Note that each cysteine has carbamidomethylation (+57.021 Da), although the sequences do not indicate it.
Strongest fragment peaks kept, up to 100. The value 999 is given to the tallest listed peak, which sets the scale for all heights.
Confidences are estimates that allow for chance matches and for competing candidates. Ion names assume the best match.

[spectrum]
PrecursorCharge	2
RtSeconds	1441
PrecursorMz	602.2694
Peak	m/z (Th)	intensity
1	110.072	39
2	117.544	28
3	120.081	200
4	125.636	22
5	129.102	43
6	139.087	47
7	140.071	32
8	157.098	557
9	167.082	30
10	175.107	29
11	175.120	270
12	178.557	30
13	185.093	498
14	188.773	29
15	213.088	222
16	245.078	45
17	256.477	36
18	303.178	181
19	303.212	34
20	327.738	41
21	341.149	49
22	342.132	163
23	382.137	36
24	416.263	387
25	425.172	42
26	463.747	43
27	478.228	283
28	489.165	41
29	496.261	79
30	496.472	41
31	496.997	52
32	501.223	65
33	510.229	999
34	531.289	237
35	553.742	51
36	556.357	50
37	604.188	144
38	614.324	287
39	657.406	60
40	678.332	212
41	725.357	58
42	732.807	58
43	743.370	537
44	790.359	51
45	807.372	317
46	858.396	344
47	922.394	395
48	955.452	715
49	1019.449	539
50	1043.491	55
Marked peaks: 175.120 is y1 +R | 303.178 is y2 +Q | 416.263 is y3 +I | 531.289 is y4 +D | 678.332 is y5 +M[+15.9949] | 807.372 is y6 +E | 922.394 is y7 +D | 1019.449 is y8 +P | 510.229 is y8++ | 553.742 is y9++ +S | 185.093 is b2 +PS | 614.324 is y5-CH4SO | 743.370 is y6-CH4SO | 858.396 is y7-CH4SO | 955.452 is y8-CH4SO | 478.228 is y8-CH4SO++ | 501.223 is y8-H2O++ | 167.082 is b2-H2O | 157.098 is a2 | 213.088 is int PD | 245.078 is int DE | 342.132 is int PDE | 489.165 is int PDEM[+15.9949]
Peptide call: PSPDEM[+15.9949]DIQR, secure, 99%
PTMs: oxidation on M6; Theoretical neutral mass: 1202.5238 Da; Error: +0.4 ppm; Observed mass: 1202.524 Da; Order taken from the database: none

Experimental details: The sample was obtained from Homo sapiens. Fragmentation = HCD.